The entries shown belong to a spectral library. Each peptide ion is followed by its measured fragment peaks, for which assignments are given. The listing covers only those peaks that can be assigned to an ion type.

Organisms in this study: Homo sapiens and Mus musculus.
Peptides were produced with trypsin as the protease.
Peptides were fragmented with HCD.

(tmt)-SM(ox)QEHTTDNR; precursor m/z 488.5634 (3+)
110.07 485 imm(H)
175.12 156 y1+
230.17 115 tag ion
272.13 195 y2-NH3+
289.16 999 y2+
289.20 118 a1+
317.20 111 b1+
363.17 120 y6-H2O++
372.17 48 y6++
400.24 148 b2-CH4SO+
404.19 61 y3+
429.70 81 b5++
464.24 61 b2+
467.23 152 parent-CH4SO+++
505.23 230 y4+
528.29 221 b3-CH4SO+
579.25 52 b8-H2O++
588.26 48 b8++
592.29 57 b3+
606.28 586 y5+
657.34 418 b4-CH4SO+
721.34 140 b4+
725.33 80 y6-H2O+
743.34 194 y6+
Assignment confidence: secure

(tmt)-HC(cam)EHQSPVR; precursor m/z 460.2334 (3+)
110.07 999 imm(H)
133.04 110 imm(C(cam))
158.09 72 y1-NH3+
169.13 117 internal PV-CO
175.12 640 y1+
197.13 103 internal PV
230.17 455 tag ion
264.13 121 b2++
266.12 101 internal HQ
284.66 126 y5-H2O++
328.65 166 b3++
339.23 163 a1+
354.21 235 y3-NH3+
367.23 738 b1+
371.24 317 y3+
397.18 423 b4++
454.56 128 parent-NH3+++
458.27 846 y4+
495.72 106 b6-H2O++
499.26 192 a2+
504.73 100 b6++
527.26 357 b2+
568.32 135 y5-H2O+
569.30 256 y5-NH3+
586.33 698 y5+
628.30 399 a3+
656.30 958 b3+
723.38 289 y6+
793.35 146 b4+
852.43 106 y7+
1012.46 206 y8+
Assignment confidence: secure